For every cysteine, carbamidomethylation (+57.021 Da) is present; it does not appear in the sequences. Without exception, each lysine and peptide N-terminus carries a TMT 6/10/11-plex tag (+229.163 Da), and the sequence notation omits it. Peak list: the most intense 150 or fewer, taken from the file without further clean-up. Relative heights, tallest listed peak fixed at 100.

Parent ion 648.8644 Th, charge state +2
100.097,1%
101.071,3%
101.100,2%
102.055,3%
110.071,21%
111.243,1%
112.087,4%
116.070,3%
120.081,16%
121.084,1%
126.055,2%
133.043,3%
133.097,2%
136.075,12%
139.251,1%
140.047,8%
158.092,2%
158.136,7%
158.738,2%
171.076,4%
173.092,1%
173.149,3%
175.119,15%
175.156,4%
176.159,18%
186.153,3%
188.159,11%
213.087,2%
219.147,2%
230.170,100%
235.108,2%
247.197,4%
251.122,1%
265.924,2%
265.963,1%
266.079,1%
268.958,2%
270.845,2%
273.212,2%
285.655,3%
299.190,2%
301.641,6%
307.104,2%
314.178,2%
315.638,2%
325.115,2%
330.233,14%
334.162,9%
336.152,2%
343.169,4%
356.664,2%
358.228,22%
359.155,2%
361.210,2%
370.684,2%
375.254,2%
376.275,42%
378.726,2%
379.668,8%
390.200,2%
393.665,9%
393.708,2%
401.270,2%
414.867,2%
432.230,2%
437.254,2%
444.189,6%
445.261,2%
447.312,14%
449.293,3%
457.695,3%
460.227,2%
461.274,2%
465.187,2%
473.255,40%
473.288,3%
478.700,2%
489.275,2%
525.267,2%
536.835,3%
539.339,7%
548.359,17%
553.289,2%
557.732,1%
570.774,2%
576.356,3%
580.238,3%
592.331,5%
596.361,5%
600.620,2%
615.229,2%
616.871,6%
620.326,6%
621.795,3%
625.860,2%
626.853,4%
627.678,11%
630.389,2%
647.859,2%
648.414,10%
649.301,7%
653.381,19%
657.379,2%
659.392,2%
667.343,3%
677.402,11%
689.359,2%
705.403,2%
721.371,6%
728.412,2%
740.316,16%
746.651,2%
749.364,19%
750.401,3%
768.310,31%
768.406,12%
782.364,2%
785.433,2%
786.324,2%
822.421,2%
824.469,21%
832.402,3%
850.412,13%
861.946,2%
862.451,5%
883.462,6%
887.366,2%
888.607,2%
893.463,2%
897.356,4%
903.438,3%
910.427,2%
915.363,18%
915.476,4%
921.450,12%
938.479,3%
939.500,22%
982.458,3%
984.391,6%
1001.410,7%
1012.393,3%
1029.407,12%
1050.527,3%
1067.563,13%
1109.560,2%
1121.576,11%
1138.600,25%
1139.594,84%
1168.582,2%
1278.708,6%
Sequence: QDFETAK, 99%
Modified residues: only the fixed ones; Elemental formula: C52[13C]8H95N11[15N]2O18; Theoretical neutral mass: 1295.7127 Da; Precursor mass error: +1.2 ppm; Intensity explained: 38%; Protein: Coatomer subunit beta' (NEMVEDRAFT_v1g239070, A7RL77); Protein positions: 600-606; Neutral mass: 1295.714 Da; Residues whose order the peaks leave open: none
Interpreted peaks: 376.275 -> y1 | 447.312 -> y2 | 548.359 -> y3 | 677.402 -> y4 | 824.469 -> y5 | 939.500 -> y6 | 358.228 -> b1 | 473.255 -> b2 | 620.326 -> b3 | 749.364 -> b4 | 850.412 -> b5 | 921.450 -> b6 | 659.392 -> y4-H2O | 832.402 -> b5-H2O | 903.438 -> b6-H2O | 330.233 -> a1 | 445.261 -> a2 | 592.331 -> a3 | 721.371 -> a4 | 822.421 -> a5 | 101.071 -> imm Q | 102.055 -> imm E | 120.081 -> imm F | 230.170 -> intact tag | 121.084 -> imm F iso1

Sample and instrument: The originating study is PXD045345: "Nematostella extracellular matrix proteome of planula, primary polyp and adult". Organism of origin: Nematostella vectensis. Recorded for this sample: material: decellularized mesoglea (extracellular matrix). Digestion was done with trypsin. Tandem mass spectra were obtained on Q Exactive.